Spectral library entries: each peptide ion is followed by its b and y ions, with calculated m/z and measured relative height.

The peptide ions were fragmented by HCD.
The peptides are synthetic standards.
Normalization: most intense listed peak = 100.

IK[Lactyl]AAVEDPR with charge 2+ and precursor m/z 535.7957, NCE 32
<peaks>
- 175.119	21 y1
- 272.172	100 y2
- 314.207	22 b2
- 385.245	12 b3
- 387.199	13 y3
- 456.282	8 b4
- 479.254	3 y8^2+
- 516.241	7 y4
- 555.350	2 b5
- 615.310	3 y5
- 684.393	1 b6
- 686.347	24 y6
- 757.384	32 y7
- 799.420	2 b7
- 957.500	4 y8
</peaks>

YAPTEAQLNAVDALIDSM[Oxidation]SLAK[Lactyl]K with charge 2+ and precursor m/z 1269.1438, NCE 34
<peaks>
- 147.113	26 y1
- 235.108	21 b2
- 347.229	100 y2
- 418.266	47 y3
- 531.350	24 y4
- 562.251	20 b5
- 618.382	51 y5
- 761.346	21 b7
- 765.417	15 y6
- 852.450	30 y7
- 967.477	32 y8
- 1080.561	20 y9
- 1193.645	22 y10
- 1264.682	17 y11
</peaks>

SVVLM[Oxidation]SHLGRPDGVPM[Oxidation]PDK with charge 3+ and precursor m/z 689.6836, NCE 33
<peaks>
- 147.113	17 y1
- 180.100	6 y3^2+
- 187.108	100 b2
- 262.140	11 y2
- 286.176	63 b3
- 359.193	68 y3
- 399.260	8 b4
- 506.228	3 y4
- 548.800	6 b10^2+
- 564.279	3 y10^2+
- 592.790	19 y11^2+
- 597.327	7 b11^2+
- 603.281	30 y5
- 649.332	12 y12^2+
- 683.351	3 b13^2+
- 717.862	18 y13^2+
- 732.885	14 b14^2+
- 759.371	11 y7
- 761.378	31 y14^2+
- 834.895	22 y15^2+
- 854.929	4 b16^2+
- 891.437	22 y16^2+
- 940.971	19 y17^2+
- 971.450	5 y9
- 1184.573	5 y11
- 1297.657	4 y12
</peaks>

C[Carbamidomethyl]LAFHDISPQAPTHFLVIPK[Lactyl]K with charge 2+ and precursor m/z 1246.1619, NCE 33
<peaks>
- 147.113	2 y1
- 347.229	22 y2
- 444.282	100 y3
- 492.228	3 b4
- 557.366	15 y4
- 656.434	3 y5
- 769.518	2 y6
- 916.587	2 y7
- 1000.552	2 y17^2+
- 1053.646	2 y8
- 1251.746	5 y10
- 1322.783	3 y11
- 1547.894	11 y13
- 1634.927	8 y14
- 1748.010	4 y15
- 1863.037	3 y16
</peaks>

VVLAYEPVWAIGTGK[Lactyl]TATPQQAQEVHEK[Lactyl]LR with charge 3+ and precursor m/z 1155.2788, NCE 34
<peaks>
- 175.119	25 y1
- 199.144	66 b2
- 288.203	7 y2
- 312.228	47 b3
- 377.714	1 y5^2+
- 383.265	29 b4
- 427.248	1 y6^2+
- 488.319	17 y3
- 546.329	7 b5
- 591.317	1 y9^2+
- 617.362	16 y4
- 655.347	2 y10^2+
- 675.371	7 b6
- 719.376	2 y11^2+
- 754.421	41 y5
- 767.902	25 y12^2+
- 772.424	3 b7
- 818.426	6 y13^2+
- 853.489	22 y6
- 853.945	2 y14^2+
- 871.492	1 b8
- 904.469	5 y15^2+
- 965.520	3 b18^2+
- 982.532	19 y7
- 1004.527	1 y16^2+
- 1033.037	5 y17^2+
- 1057.572	2 b9
- 1083.561	5 y18^2+
- 1110.590	18 y8
- 1112.072	20 y19^2+
- 1128.609	3 b10
- 1168.614	7 y20^2+
- 1181.627	26 y9
- 1204.132	8 y21^2+
- 1297.172	9 y22^2+
- 1309.686	13 y10
- 1395.233	16 y24^2+
- 1437.745	4 y11
- 1459.754	2 y25^2+
- 1534.797	100 y12
- 1576.804	1 y27^2+
- 1635.845	21 y13
- 1706.882	14 y14
- 1807.930	16 y15
</peaks>

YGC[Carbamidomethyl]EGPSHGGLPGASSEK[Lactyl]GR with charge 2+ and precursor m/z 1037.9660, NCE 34
<peaks>
- 175.119	5 y1
- 221.092	1 b2
- 232.140	5 y2
- 432.257	9 y3
- 561.299	3 y4
- 567.187	1 b5
- 648.331	5 y5
- 662.834	7 y13^2+
- 735.363	8 y6
- 754.876	5 y15^2+
- 783.387	13 y16^2+
- 806.400	3 y7
- 847.908	4 y17^2+
- 863.422	6 y8
- 945.352	13 b9
- 956.434	4 y19^2+
- 960.474	100 y9
- 1002.373	6 b10
- 1073.559	8 y10
- 1130.580	17 y11
- 1187.601	58 y12
- 1324.660	16 y13
- 1411.692	4 y14
- 1508.745	6 y15
- 1565.767	5 y16
- 1694.809	1 y17
</peaks>

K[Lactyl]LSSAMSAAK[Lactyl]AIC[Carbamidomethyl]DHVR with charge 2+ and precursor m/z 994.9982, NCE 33
<peaks>
- 175.119	50 y1
- 274.187	9 y2
- 314.207	65 b2
- 401.239	68 b3
- 411.246	100 y3
- 526.273	17 y4
- 559.309	19 b5
</peaks>

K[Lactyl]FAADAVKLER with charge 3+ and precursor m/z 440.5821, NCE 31
<peaks>
- 175.119	35 y1
- 273.174	12 y4^2+
- 304.162	20 y2
- 322.708	3 y5^2+
- 338.669	1 b6^2+
- 348.192	13 b2
- 358.227	19 y6^2+
- 415.740	16 y7^2+
- 417.246	29 y3
- 451.259	36 y8^2+
- 486.777	100 y9^2+
- 490.266	4 b4
- 545.341	53 y4
- 560.311	71 y10^2+
- 605.293	12 b5
- 644.409	11 y5
- 715.446	8 y6
- 830.473	12 y7
- 901.510	15 y8
- 972.547	5 y9
</peaks>

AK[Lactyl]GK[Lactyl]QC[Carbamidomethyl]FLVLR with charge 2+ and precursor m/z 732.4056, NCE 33
<peaks>
- 175.119	100 y1
- 272.160	73 b2
- 288.203	56 y2
- 329.182	35 b3
- 387.271	40 y3
- 500.355	30 y4
- 529.298	7 b4
- 596.829	7 y9^2+
- 647.424	31 y5
- 1192.651	39 y9
</peaks>